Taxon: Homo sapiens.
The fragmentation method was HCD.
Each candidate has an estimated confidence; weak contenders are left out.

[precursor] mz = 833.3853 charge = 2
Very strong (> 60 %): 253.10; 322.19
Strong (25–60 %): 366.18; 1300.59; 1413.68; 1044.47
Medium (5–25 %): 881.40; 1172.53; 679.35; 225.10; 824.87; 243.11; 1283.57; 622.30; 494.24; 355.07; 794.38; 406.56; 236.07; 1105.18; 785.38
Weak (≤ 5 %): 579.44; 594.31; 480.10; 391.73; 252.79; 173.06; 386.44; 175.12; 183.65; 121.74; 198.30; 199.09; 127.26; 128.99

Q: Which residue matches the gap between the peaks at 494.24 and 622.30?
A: The step is 128.06; glutamine (Q) has residue mass 128.06 and matches it.

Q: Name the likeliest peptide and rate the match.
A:
#1 DHIQQYSDIEDFR - 99%

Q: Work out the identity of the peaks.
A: 175.12 (y1), 322.19 (y2), 679.35 (y5), 794.38 (y6), 881.40 (y7), 1044.47 (y8), 1172.53 (y9), 1300.59 (y10), 1413.68 (y11), 253.10 (b2), 366.18 (b3), 494.24 (b4), 622.30 (b5), 1283.57 (y10-NH3), 225.10 (a2), 594.31 (a5), 824.87 (p-NH3(2+))

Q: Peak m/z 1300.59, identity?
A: m/z 1300.59 is identified as y10, representing the last 10 residues (QQYSDIEDFR), charge 1+.

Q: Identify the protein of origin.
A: tRNA-dihydrouridine(20) synthase [NAD(P)+]-like (DUS2, Q9NX74), residues 219 to 231.

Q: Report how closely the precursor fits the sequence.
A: Taking 833.3788 as the calculated m/z, the error equals +7.8 ppm.

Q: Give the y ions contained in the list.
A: y1, y2, y5, y6, y7, y8, y9, y10 and y11.